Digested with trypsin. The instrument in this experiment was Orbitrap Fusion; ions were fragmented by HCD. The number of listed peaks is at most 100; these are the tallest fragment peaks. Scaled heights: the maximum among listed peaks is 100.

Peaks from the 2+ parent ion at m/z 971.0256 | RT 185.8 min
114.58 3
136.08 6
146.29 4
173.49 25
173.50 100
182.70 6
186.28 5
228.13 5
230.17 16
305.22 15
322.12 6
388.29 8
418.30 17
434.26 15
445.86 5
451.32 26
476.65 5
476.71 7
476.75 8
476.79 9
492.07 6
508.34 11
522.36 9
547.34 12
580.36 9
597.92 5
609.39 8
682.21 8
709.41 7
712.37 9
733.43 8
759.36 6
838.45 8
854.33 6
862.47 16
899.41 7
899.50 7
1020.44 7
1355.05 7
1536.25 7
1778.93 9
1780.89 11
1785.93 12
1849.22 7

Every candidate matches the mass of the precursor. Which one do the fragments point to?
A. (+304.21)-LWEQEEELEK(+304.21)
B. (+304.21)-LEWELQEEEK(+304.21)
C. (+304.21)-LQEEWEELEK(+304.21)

Select B ((+304.21)-LEWELQEEEK(+304.21)). In terms of matched b and y ions, the counts are 4 for A, 8 for B and 3 for C.

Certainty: 99%
Ion assignments: y1+ +K(+304.21) = 451.32, y2+ +E = 580.36, y3+ +E = 709.41, y4+ +E = 838.45, b1+ +(+304.21)-L = 418.30, b2+ +E = 547.34, b3+ +W = 733.43, b4+ +E = 862.47, cleaved tag = 305.22